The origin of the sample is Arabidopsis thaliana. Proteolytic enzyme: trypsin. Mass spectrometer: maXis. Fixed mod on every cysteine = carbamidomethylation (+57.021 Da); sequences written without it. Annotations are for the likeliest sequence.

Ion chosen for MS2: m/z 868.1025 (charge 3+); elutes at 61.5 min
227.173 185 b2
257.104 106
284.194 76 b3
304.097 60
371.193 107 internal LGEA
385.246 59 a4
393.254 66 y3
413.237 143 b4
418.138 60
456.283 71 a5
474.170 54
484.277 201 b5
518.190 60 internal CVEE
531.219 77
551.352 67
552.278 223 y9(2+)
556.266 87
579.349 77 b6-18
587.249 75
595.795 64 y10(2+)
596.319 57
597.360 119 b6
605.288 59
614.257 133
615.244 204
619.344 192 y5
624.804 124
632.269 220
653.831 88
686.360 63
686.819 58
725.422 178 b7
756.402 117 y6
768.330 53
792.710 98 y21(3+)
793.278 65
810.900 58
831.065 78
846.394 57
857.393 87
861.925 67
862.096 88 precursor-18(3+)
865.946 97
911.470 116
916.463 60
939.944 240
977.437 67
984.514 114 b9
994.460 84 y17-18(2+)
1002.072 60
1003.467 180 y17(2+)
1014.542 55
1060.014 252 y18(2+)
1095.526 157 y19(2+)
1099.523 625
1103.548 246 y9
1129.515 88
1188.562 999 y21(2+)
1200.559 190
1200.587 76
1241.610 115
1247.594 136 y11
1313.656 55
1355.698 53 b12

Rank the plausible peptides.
{"LLGEALQCVEELGSPSYHPEFVK": "99%"}